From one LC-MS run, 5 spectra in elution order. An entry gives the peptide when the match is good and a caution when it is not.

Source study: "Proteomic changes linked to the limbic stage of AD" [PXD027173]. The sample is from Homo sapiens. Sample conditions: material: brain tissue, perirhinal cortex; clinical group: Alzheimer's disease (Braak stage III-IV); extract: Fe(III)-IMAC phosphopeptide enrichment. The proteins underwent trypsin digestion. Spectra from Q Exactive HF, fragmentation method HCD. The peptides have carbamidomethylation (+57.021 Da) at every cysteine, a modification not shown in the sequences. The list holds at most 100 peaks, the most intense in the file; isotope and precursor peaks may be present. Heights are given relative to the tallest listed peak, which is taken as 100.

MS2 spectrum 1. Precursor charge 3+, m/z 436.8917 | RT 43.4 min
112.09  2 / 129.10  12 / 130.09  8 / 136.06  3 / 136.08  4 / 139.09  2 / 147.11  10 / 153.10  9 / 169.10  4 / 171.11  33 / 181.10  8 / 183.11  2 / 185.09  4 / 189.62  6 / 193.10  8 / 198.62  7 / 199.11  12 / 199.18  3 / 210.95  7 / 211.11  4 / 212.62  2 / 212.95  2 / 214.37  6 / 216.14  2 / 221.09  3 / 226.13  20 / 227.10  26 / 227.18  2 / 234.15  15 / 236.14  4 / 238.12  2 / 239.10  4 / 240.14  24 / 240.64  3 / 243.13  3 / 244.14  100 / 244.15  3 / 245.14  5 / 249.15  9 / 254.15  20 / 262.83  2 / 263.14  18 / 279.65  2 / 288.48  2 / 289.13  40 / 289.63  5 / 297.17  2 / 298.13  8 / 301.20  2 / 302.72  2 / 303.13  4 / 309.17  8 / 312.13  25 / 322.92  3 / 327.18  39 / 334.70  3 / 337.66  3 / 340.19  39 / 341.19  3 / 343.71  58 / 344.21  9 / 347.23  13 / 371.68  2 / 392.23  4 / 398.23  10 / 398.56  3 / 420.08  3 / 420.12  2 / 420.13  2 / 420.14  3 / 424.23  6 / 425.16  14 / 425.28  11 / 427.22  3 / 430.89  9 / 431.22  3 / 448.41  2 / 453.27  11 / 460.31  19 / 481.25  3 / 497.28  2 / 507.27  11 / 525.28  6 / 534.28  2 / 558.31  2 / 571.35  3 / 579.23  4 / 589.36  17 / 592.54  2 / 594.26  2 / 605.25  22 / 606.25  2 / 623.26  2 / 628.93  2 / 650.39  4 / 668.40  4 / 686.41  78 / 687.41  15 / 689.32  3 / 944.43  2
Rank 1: RST[+79.9663]PTPELISK [very likely, 85%]; alternatively RS[+79.9663]TPTPELISK [long shot, 10%]
The site of the modification is ambiguous.
Share of listed intensity explained: 69%
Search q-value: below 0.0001
Residues whose order the peaks leave open: R1-S2, P4-T5
Fragment annotation for the first candidate:
* 112.09 = immonium R-NH3
* 129.10 = y1-H2O
* 130.09 = y1-NH3
* 147.11 = y1
* 171.11 = int PT-CO
* 181.10 = int PT-H2O
* 199.11 = int PT
* 199.18 = int LI-CO
* 212.62 = b4-H3PO4++
* 216.14 = y2-H2O
* 226.13 = b2-H2O
* 227.10 = int PE
* 227.18 = int LI
* 234.15 = y2
* 243.13 = int EL
* 244.14 = b2
* 245.14 = b2 M+1
* 263.14 = b5-H3PO4++
* 303.13 = b5-H2O++
* 312.13 = b5++
* 327.18 = b3-H3PO4
* 334.70 = y6-H2O++
* 340.19 = int PEL
* 341.19 = int PEL M+1
* 343.71 = y6++
* 344.21 = y6++ M+1
* 347.23 = y3
* 424.23 = b4-H3PO4
* 425.16 = b3
* 430.89 = precursor-H2O+++
* 431.22 = precursor-H2O+++ M+1
* 453.27 = int PELI
* 460.31 = y4
* 525.28 = b5-H3PO4
* 571.35 = y5-H2O
* 589.36 = y5
* 605.25 = b5-H2O
* 606.25 = b5-H2O M+1
* 623.26 = b5
* 668.40 = y6-H2O
* 686.41 = y6
* 687.41 = y6 M+1
* 944.43 = b8-H2O

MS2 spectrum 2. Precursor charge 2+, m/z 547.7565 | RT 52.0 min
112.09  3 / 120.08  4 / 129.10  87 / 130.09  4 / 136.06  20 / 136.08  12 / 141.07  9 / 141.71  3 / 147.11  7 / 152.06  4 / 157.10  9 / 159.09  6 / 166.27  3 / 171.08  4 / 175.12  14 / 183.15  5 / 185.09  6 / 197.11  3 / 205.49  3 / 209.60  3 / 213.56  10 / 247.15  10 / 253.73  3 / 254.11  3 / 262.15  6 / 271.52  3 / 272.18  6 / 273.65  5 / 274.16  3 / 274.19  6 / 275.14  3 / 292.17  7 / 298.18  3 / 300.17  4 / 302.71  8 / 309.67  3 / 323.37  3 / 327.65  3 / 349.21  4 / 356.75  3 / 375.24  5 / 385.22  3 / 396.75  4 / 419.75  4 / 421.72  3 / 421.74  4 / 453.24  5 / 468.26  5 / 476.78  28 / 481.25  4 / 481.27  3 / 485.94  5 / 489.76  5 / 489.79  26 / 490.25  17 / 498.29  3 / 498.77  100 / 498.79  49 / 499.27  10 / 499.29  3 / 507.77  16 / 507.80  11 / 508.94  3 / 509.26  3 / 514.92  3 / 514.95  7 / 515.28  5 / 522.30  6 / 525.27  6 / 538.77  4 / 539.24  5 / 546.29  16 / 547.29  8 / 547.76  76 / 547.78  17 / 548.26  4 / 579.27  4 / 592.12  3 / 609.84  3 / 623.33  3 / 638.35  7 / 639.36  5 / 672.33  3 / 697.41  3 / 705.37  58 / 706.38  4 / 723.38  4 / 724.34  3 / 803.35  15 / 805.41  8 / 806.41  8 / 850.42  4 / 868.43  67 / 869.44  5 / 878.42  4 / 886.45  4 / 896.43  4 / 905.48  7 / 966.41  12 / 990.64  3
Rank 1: KYGGS[+79.9663]FLSR [near certain, 99%]
Share of listed intensity explained: 41%
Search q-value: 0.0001
Residues whose order the peaks leave open: G3-S5
Fragment annotation:
* 112.09 = immonium R-NH3
* 120.08 = immonium F
* 136.08 = immonium Y
* 175.12 = y1
* 262.15 = y2
* 274.16 = b2-H2O
* 275.14 = b2-NH3
* 292.17 = b2
* 375.24 = y3
* 498.77 = precursor-H3PO4++
* 499.27 = precursor-H3PO4++ M+1
* 522.30 = y4
* 539.24 = precursor-NH3++
* 547.76 = precursor++
* 548.26 = precursor++ M+1
* 705.37 = y7-H3PO4
* 706.38 = y7-H3PO4 M+1
* 803.35 = y7
* 868.43 = y8-H3PO4
* 869.44 = y8-H3PO4 M+1
* 966.41 = y8

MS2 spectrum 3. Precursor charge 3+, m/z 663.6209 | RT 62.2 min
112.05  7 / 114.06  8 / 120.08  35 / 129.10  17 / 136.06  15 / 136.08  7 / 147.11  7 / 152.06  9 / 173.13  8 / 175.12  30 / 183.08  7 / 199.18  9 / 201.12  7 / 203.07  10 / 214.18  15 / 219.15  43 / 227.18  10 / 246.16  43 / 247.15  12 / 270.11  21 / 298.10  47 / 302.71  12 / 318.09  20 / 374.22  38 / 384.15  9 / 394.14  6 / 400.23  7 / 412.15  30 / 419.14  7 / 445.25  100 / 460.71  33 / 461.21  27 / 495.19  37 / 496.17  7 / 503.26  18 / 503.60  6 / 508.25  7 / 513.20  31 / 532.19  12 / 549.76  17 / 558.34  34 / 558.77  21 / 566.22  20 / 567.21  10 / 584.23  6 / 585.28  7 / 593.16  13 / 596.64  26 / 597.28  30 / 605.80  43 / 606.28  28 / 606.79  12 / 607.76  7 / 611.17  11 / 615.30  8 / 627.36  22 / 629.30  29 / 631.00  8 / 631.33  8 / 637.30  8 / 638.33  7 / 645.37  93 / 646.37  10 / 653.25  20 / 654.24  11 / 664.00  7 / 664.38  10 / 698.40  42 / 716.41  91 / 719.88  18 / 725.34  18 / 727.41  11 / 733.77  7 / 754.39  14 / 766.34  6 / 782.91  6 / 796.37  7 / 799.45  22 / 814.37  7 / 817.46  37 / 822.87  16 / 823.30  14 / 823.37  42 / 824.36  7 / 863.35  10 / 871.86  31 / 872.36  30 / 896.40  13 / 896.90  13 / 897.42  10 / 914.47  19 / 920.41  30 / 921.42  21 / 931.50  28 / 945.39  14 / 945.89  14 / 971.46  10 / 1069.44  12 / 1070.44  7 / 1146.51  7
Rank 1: VFSGRES[+79.9663]PEPGEEEFGR [very likely, 95%]; alternatively VFS[+79.9663]GRESPEPGEEEFGR [long shot, 5%]
The site of the modification is ambiguous.
Share of listed intensity explained: 24%
Residues whose order the peaks leave open: S3-S7, P8-E9, E14-G16
Fragment annotation for the first candidate:
* 120.08 = immonium F
* 175.12 = y1
* 219.15 = a2
* 247.15 = b2
* 460.71 = y8++
* 461.21 = y8++ M+1
* 508.25 = y4
* 637.30 = y5
* 766.34 = y6
* 822.87 = y15-H3PO4++
* 823.37 = y7
* 863.35 = y15-NH3++
* 871.86 = y15++
* 872.36 = y15++ M+1
* 896.40 = y16-H3PO4++
* 896.90 = y16-H3PO4++ M+1
* 920.41 = y8
* 921.42 = y8 M+1
* 945.39 = y16++
* 945.89 = y16++ M+1
* 971.46 = b9-H3PO4
* 1069.44 = b9
* 1070.44 = b9 M+1
* 1146.51 = y10

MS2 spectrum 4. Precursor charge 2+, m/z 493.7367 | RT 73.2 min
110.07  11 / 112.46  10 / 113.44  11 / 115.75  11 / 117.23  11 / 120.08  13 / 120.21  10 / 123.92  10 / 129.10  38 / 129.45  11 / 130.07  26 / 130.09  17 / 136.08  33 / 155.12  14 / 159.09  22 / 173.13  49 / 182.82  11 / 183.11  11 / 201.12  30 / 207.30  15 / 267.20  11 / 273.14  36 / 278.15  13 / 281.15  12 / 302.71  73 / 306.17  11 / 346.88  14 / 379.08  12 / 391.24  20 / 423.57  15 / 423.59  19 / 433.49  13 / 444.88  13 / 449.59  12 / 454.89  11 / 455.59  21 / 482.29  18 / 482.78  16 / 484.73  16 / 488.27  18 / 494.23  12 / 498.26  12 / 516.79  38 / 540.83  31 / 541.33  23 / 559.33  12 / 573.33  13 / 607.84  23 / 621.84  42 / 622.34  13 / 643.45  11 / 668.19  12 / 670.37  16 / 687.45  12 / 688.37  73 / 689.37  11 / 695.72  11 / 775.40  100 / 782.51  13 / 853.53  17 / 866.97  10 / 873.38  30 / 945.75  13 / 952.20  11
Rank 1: LSES[+79.9663]VLMK [near certain, 98%]
Share of listed intensity explained: 33%
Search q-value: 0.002
Residues whose order the peaks leave open: E3-V5, M7-K8
Fragment annotation:
* 129.10 = y1-H2O
* 130.09 = y1-NH3
* 173.13 = a2
* 183.11 = b2-H2O
* 201.12 = b2
* 278.15 = y2
* 391.24 = y3
* 484.73 = precursor-H2O++
* 498.26 = b5-H3PO4
* 559.33 = y5-H3PO4
* 688.37 = y6-H3PO4
* 689.37 = y6-H3PO4 M+1
* 775.40 = y7-H3PO4
* 873.38 = y7

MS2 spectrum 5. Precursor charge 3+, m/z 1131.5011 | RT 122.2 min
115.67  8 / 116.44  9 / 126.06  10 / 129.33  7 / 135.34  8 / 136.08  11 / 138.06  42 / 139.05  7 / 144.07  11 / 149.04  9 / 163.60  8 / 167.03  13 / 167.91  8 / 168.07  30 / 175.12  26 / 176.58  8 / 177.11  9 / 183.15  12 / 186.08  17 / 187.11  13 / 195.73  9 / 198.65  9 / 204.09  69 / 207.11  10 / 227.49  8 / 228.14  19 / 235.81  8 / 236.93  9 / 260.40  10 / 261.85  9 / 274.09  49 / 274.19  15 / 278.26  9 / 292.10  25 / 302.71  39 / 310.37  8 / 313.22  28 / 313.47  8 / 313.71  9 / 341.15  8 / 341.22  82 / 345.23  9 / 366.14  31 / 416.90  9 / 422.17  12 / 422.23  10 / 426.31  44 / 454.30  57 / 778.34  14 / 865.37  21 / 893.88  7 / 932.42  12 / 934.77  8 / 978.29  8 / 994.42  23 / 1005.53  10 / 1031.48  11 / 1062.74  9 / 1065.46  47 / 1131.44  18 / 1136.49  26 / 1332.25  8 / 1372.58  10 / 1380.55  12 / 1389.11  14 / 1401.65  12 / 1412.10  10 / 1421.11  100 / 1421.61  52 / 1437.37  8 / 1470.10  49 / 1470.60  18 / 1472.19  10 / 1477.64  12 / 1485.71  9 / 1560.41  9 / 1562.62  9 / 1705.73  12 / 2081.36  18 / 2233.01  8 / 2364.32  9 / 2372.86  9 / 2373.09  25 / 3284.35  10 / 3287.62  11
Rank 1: LGGLLPPGGEGGPEATVVS[+79.9663]DEDEAAEM[+15.9949]EDEAVR [likely, 80%]; alternatively LGGLLPPGGEGGPEAT[+79.9663]VVSDEDEAAEM[+15.9949]EDEAVR [long shot, 10%]
The site of the modification is ambiguous.
Fragment annotation for the first candidate:
* 175.12 = y1
* 228.14 = b3
* 274.19 = y2
* 313.22 = a4
* 341.15 = int PGGE
* 341.22 = b4
* 345.23 = y3
* 366.14 = int VVS[+79.9663]
* 426.31 = a5
* 454.30 = b5
* 865.37 = y7
* 994.42 = y8
* 1005.53 = b12
* 1065.46 = y9
* 1136.49 = y10
* 1372.58 = y27-H3PO4++
* 1380.55 = y12
* 1421.11 = y28-H3PO4++
* 1421.61 = y28-H3PO4++ M+1
* 1470.10 = y28++
* 1470.60 = y28++ M+1
* 1477.64 = y29-H3PO4++